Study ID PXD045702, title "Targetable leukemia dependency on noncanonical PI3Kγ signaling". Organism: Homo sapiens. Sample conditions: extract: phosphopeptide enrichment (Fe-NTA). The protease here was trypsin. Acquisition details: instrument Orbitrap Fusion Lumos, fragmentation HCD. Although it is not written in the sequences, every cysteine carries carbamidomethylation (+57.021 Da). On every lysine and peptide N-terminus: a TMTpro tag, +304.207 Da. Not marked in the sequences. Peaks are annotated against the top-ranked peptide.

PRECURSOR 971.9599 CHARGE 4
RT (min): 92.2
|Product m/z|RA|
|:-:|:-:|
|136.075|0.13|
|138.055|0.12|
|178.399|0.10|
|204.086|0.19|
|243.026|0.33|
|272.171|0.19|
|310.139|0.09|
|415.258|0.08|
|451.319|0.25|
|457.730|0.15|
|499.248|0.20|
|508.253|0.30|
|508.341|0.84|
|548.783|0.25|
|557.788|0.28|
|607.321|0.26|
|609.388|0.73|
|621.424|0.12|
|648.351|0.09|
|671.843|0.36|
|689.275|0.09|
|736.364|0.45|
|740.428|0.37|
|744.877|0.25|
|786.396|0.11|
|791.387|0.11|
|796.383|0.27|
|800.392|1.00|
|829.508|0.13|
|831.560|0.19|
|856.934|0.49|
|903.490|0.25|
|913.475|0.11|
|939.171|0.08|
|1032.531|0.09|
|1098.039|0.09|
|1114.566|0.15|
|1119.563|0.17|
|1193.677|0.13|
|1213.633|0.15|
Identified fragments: no assignments
Assignment: no peptide assigned